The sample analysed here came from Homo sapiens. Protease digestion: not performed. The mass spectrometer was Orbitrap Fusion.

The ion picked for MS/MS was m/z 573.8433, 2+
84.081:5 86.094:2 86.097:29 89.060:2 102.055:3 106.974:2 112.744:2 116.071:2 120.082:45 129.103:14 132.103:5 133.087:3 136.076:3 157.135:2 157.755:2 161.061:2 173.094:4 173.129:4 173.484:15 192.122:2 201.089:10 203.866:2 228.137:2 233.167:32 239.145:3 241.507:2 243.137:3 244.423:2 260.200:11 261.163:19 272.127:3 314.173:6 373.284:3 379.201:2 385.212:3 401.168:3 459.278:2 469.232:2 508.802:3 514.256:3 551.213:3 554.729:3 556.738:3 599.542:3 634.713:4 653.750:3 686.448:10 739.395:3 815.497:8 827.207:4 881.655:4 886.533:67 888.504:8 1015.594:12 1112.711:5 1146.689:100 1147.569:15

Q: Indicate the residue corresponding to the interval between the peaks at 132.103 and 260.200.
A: Observed 128.097, residue mass 128.095, matched to lysine (K).

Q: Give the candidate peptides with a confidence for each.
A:
- FLAEAELLKL (99%)

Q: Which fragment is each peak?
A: {"84.081": "imm K-NH3", "86.097": "imm L/I", "102.055": "imm E", "120.082": "imm F", "132.103": "y1", "173.094": "internal AE-CO", "201.089": "internal AE", "233.167": "a2", "243.137": "internal EL", "260.200": "y2", "261.163": "b2", "272.127": "internal AEA", "314.173": "internal LAE", "373.284": "y3", "385.212": "internal LAEA", "401.168": "internal AEAE", "686.448": "y6", "815.497": "y7", "886.533": "y8", "1015.594": "b9", "1146.689": "parent"}